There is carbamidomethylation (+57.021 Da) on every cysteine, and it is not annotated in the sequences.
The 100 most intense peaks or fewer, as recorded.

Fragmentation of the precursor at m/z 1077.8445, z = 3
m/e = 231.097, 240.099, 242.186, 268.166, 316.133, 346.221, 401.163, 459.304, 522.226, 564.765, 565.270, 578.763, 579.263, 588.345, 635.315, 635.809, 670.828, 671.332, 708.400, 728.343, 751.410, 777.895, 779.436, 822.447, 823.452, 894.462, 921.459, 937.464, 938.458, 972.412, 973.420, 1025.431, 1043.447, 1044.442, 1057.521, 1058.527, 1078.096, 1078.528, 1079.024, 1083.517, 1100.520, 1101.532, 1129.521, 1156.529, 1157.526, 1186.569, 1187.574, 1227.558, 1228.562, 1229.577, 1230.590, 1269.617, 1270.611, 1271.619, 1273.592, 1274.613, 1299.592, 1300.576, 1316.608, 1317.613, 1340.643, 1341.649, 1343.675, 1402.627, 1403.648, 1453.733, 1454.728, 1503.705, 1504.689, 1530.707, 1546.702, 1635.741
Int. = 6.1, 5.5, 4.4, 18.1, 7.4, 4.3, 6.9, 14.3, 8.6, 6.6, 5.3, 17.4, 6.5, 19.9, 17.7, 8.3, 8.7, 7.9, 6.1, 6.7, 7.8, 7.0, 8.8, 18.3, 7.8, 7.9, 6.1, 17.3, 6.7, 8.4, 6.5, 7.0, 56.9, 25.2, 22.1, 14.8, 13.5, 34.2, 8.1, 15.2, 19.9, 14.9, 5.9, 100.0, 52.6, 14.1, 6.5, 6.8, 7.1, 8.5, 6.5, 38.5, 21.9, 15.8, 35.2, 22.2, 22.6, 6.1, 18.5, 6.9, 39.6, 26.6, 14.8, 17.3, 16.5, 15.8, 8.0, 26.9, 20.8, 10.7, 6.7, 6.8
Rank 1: SELGGHFEDAIIALTMTESEYDAYELK(+43.01)R
Match confidence: highly likely, 90%
Modified residues: carbamylation on K27; Formula: C141H215N35O50S; Monoisotopic mass: 3230.5078 Da; Intensity explained: 64%; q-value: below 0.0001; Protein match: Annexin (DPMN_025094, A0A9D4LQG7); Location: 314-341; Species: Dreissena polymorpha; Neutral mass: 3230.512 Da; Residues whose order the peaks leave open: S1-F7, E8-D9, T17-E18, K27-R28
Explained peaks: 346.221 = y2, 459.304 = y3, 588.345 = y4, 751.410 = y5, 822.447 = y6, 937.464 = y7, 1100.520 = y8, 1229.577 = y9, 1316.608 = y10, 1546.702 = y12, 728.343 = b7, 972.412 = b9, 1043.447 = b10, 522.226 = b10^2+, 1156.529 = b11, 578.763 = b11^2+, 1269.617 = b12, 635.315 = b12^2+, 1340.643 = b13, 670.828 = b13^2+, 1453.733 = b14, 777.895 = b15^2+, 1083.517 = y8-NH3, 1299.592 = y10-NH3, 1025.431 = b10-H2O, 231.097 = TE internal, 579.263 = b11^2+ isotope, 671.332 = b13^2+ isotope, 823.452 = y6 isotope, 973.420 = b9 isotope, 1044.442 = b10 isotope, 1101.532 = y8 isotope, 1157.526 = b11 isotope, 1230.590 = y9 isotope, 1270.611 = b12 isotope, 1271.619 = b12 2nd isotope, 1317.613 = y10 isotope, 1341.649 = b13 isotope, 1454.728 = b14 isotope

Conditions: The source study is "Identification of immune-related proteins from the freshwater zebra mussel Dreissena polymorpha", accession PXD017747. The sample was prepared from Dreissena polymorpha. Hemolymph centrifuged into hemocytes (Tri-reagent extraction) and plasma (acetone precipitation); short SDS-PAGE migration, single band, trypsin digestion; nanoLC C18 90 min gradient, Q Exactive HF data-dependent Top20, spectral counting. The peptides result from digestion with trypsin. Spectrometer: Q Exactive HF.